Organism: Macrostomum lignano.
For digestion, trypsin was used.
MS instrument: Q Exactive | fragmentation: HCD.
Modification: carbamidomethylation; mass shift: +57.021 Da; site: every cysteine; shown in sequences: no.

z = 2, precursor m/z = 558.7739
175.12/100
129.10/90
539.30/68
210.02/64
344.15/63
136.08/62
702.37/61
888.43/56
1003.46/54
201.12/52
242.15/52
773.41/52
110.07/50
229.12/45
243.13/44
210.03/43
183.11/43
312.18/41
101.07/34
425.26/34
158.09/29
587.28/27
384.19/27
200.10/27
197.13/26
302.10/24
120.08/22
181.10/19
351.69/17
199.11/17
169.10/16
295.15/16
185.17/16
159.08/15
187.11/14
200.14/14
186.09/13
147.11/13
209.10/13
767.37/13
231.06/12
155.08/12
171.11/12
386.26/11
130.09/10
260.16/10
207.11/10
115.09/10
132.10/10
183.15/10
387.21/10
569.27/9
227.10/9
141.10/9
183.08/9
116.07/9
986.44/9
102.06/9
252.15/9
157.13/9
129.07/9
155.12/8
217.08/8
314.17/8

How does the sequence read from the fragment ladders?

Given a precursor m/z of 558.7739 and a charge of 2+, the neutral mass equals 1115.533 Da.

From the C-terminus, the y series, with water plus one proton (19.018) as its origin:
y1 175.12: +156.10 = R
y2 312.18: +137.06 = H
y3 425.26: +113.08 = L/I
y4 539.30: +114.04 = N
y5 702.37: +163.07 = Y
y6 773.41: +71.04 = A
y7 888.43: +115.02 = D
y8 1003.46: +115.03 = D
From the last y ion up to MH+: 113.08 = L/I

Reading the b ions from the N-terminus, with a proton (1.007) as the start:
b2 229.12: +228.11 = a gap, perhaps D + L/I, or E + V, or M + P
b3 344.15: +115.03 = D

The peptide in the match is LDDAYNLHR, at 1115.536 Da by calculation. The ladders do not distinguish L from I.

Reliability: 99%
Fragment ions:
110.07 → H immonium
136.08 → Y immonium
158.09 → y1-NH3+
175.12 → y1+
201.12 → a2+
229.12 → b2+
231.06 → DD internal
295.15 → y2-NH3+
302.10 → DDA internal
312.18 → y2+
344.15 → b3+
351.69 → y5++
387.21 → y6++
425.26 → y3+
539.30 → y4+
702.37 → y5+
773.41 → y6+
888.43 → y7+
986.44 → y8-NH3+
1003.46 → y8+